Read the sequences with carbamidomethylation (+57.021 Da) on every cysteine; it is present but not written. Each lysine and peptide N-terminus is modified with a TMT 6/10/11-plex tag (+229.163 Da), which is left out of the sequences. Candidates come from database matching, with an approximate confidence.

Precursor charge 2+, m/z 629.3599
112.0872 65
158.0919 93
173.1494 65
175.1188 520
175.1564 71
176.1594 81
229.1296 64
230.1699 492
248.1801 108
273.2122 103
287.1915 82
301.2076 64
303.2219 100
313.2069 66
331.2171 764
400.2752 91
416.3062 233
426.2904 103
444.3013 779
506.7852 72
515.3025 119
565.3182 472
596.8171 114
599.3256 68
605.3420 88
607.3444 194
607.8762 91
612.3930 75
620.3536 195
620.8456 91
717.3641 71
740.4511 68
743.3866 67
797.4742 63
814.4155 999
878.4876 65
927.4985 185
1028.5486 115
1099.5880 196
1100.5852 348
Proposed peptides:
* TIPAGAGNTAR - 0.99
Modifications: only the fixed ones
Elemental formula: C50[13C]4H93N16[15N]O17
Error: +1.0 ppm
Measured neutral mass: 1256.705 Da
Peptide ends: one end was not made by the enzyme
Order not shown by the fragments: G5-A6, N8-A10
What each peak is:
112.0872 65 imm. R-NH3
158.0919 93 y1-NH3
173.1494 65 unknown
175.1188 520 y1
175.1564 71 unknown
176.1594 81 unknown
229.1296 64 y2-NH3
230.1699 492 cleaved tag
248.1801 108 unknown
273.2122 103 unknown
287.1915 82 unknown
301.2076 64 unknown
303.2219 100 a1
313.2069 66 unknown
331.2171 764 b1
400.2752 91 unknown
416.3062 233 a2
426.2904 103 b2-H2O
444.3013 779 b2
506.7852 72 unknown
515.3025 119 unknown
565.3182 472 unknown
596.8171 114 unknown
599.3256 68 unknown
605.3420 88 unknown
607.3444 194 unknown
607.8762 91 unknown
612.3930 75 b4
620.3536 195 precursor-H2O^2
620.8456 91 precursor-NH3^2
717.3641 71 y8
740.4511 68 b6
743.3866 67 unknown
797.4742 63 b7
814.4155 999 y9
878.4876 65 unknown
927.4985 185 y10
1028.5486 115 unknown
1099.5880 196 unknown
1100.5852 348 unknown

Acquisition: The origin of the sample is Oceanidesulfovibrio marinus. The proteins underwent trypsin digestion. Instrument = Q Exactive Plus; fragmentation = HCD.